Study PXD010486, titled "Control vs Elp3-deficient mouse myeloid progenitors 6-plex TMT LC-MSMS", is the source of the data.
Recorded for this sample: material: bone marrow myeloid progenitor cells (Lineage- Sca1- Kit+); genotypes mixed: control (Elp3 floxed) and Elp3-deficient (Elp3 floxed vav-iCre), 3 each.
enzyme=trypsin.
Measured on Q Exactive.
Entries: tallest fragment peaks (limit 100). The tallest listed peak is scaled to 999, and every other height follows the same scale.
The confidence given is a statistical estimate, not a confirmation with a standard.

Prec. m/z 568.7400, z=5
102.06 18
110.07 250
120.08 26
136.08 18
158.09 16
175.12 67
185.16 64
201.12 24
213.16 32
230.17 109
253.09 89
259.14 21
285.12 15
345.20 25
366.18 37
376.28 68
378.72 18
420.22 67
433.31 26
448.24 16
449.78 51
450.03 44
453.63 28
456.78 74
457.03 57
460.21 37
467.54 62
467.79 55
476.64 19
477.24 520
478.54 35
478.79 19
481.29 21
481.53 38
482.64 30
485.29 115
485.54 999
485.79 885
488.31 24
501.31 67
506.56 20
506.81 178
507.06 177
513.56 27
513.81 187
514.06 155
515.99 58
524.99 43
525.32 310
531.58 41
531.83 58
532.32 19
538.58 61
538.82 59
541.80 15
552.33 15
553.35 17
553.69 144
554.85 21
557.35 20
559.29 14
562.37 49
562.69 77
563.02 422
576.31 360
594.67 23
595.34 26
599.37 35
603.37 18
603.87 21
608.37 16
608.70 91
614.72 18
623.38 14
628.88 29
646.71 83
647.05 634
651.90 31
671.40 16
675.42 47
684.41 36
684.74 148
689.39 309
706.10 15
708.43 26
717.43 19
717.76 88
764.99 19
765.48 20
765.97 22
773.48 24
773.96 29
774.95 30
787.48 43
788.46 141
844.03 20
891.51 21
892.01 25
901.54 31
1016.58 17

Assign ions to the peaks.
175.12 y(1) | 420.22 y(4) | 477.24 y(5) | 576.31 y(6) | 689.39 y(7) | 788.46 y(8) | 901.54 y(9) | 1016.58 y(10) | 345.20 b(1) | 501.31 b(5)++ | 453.63 b(6)+++ | 482.64 b(7)+++ | 787.48 b(8)++ | 525.32 b(8)+++ | 844.03 b(9)++ | 563.02 b(9)+++ | 608.70 b(10)+++ | 647.05 b(11)+++ | 684.74 b(12)+++ | 717.76 b(13)+++ | 158.09 y(1)-NH3 | 259.14 y(2)-NH3 | 460.21 y(5)-NH3 | 559.29 y(6)-NH3 | 185.16 int. IV-CO | 213.16 int. IV | 253.09 int. HD | 366.18 int. IHD | 110.07 H immonium | 230.17 tag ion

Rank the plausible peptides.
(+229.16)-DAK(+229.16)LDK(+229.16)SQIHDIVLVGGSTR
Conf.: 99%

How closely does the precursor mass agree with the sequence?
Compared with the calculated m/z (568.7380), the error amounts to +3.5 ppm.

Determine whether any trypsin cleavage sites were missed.
The enzyme failed to cut after K3 and K6, giving a count of 2.

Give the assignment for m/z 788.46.
The peak at m/z 788.46 comes from y(8), that is, the last 8 residues (VLVGGSTR), charge 1+.

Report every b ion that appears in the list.
b1, b5, b6, b7, b8, b9, b10, b11, b12 and b13.